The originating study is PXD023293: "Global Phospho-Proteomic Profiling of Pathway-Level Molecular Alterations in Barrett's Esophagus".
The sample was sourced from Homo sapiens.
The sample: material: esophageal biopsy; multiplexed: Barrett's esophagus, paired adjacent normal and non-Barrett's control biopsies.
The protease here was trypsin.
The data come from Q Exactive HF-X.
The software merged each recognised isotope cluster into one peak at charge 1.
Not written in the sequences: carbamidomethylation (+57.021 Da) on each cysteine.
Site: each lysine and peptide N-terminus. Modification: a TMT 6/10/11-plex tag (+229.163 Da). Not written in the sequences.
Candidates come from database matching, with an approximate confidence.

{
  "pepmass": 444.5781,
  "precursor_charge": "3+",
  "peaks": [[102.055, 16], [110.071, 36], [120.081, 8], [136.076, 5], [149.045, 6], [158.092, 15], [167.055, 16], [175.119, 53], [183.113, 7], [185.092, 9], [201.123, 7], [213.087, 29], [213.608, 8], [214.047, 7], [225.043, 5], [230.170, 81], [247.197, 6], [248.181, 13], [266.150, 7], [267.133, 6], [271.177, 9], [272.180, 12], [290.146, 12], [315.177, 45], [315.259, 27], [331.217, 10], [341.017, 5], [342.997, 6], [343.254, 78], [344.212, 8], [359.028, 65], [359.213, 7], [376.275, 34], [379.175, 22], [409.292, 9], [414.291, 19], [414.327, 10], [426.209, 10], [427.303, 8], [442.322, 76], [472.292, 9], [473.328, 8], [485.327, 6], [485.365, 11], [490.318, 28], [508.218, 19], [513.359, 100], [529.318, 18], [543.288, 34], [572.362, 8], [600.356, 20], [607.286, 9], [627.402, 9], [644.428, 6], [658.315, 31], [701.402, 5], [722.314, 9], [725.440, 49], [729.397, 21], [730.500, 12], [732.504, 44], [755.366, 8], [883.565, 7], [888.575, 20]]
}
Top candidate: LVAPDVEGM[Oxidation]R (99%)
Mods: oxidation on M9; Formula: C54[13C]4H99N14[15N]O18S; Monoisotopic mass: 1330.7118 Da; Precursor error: +0.5 ppm; Bond coverage: 8 of 9
What each peak is: 102.06 = immonium E, 158.09 = y1-NH3, 175.12 = y1, 230.17 = whole tag, 315.18 = y3-CH4SO, 315.26 = a1, 343.25 = b1, 379.18 = y3, 414.33 = a2, 442.32 = b2, 485.37 = a3, 508.22 = y4, 513.36 = b3, 543.29 = y5-CH4SO, 607.29 = y5, 658.32 = y6-CH4SO, 722.31 = y6, 725.44 = b5, 755.37 = y7-CH4SO